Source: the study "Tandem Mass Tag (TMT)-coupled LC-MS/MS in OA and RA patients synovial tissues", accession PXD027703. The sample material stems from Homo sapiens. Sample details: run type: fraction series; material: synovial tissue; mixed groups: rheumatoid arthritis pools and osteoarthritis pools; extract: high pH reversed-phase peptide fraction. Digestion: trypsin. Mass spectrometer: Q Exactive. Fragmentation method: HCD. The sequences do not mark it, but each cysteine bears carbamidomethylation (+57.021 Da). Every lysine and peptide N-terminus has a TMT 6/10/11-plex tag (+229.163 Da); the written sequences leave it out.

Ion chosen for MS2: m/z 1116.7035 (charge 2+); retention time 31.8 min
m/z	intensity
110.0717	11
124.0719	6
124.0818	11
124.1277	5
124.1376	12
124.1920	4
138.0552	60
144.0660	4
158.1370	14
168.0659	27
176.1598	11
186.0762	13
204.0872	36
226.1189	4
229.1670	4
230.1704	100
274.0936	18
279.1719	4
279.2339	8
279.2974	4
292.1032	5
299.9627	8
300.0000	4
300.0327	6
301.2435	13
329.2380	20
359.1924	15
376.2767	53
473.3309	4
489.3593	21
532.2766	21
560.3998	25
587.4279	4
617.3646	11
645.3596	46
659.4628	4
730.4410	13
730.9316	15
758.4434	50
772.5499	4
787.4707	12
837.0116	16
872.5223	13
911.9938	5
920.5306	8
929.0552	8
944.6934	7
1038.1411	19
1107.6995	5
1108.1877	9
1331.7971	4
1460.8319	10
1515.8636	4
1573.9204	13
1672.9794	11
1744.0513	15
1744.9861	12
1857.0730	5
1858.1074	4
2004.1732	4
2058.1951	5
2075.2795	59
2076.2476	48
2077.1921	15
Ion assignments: y1 +K (376.2767), y2 +L (489.3593), y3 +A (560.3998), y4 +V (659.4628), y5 +L (772.5499), b1 +K (587.4279), b2 +K (944.6934), b5 +EEE (1331.7971), b6 +E (1460.8319), b6^2+ (730.9316), b7 +L (1573.9204), b7^2+ (787.4707), b8 +V (1672.9794), b8^2+ (837.0116), b9 +A (1744.0513), b9^2+ (872.5223), b10^2+ +L (929.0552), precursor-H2O^2+ (1107.6995), precursor-NH3^2+ (1108.1877), whole tag (230.1704)
Sequences that fit:
  KKEEEELVALK (99%)
Mods: only the fixed ones
Molecular formula: C90[13C]16H182N18[15N]4O28
Theoretical neutral mass: 2231.3912 Da
Error: +0.6 ppm
Backbone bonds with an ion: 8 of 10
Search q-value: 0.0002
Precursor neutral mass: 2231.392 Da